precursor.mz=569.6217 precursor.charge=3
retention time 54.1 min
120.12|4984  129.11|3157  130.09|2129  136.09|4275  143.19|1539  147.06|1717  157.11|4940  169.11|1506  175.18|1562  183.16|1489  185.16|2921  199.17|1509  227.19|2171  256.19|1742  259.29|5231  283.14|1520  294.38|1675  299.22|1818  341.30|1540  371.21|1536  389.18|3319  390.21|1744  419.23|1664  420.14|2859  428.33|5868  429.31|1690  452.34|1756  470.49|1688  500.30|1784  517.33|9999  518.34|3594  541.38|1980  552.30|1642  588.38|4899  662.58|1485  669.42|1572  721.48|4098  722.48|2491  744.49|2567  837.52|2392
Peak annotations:
y1 175.18
y4 420.14
y5 517.33
y5++ 259.29
y6 588.38
y8 744.49
b2 185.16
b3 299.22
y5-NH3 500.30
y1-H2O or a2 157.11
b7 or y7-H2O 669.42
F immonium 120.12
y5 isotope 518.34
Potential peptides:
#1 AINPESGFFGVAPGTSR (confidence 99%)
Error: +0.5 ppm
Matched intensity: 45%
Bonds covered: 7 of 16
Neutral mass: 1705.843 Da

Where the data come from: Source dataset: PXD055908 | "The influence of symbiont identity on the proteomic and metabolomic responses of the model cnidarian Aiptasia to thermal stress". The sample under study is from Exaiptasia diaphana. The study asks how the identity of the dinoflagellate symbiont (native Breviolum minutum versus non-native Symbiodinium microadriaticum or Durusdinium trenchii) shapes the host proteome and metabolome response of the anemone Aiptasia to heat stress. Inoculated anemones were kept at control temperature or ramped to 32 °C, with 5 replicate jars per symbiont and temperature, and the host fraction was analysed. Recorded for this sample: material: host tissue fraction (symbionts removed). Digestion: trypsin. How were the spectra acquired? On Orbitrap Fusion Lumos, using HCD. Fragment tolerance: 0.5 m/z.